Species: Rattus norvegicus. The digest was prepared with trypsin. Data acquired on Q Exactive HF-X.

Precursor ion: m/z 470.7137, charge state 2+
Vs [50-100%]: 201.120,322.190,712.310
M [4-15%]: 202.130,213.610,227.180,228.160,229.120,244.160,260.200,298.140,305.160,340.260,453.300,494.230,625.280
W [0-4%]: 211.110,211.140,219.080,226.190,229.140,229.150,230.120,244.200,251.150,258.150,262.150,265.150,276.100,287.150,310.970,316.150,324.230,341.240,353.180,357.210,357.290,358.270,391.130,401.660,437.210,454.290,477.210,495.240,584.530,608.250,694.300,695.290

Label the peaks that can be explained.
201.120: a2+
322.190: y2+
712.310: y6+
494.230: y4+
229.120: b2+
625.280: y5+
305.160: y2-NH3+
298.140: b3-H2O+
316.150: b3+
391.130: internal-SMGD
477.210: y4-NH3+
695.290: y6-NH3+
219.080: internal-SM
694.300: y6-H2O+
437.210: y3+
608.250: y5-NH3+
211.110: b2-H2O+
276.100: internal-SMG

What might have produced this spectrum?
DISMGDFR (99%)

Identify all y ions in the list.
y2, y3, y4, y5 and y6.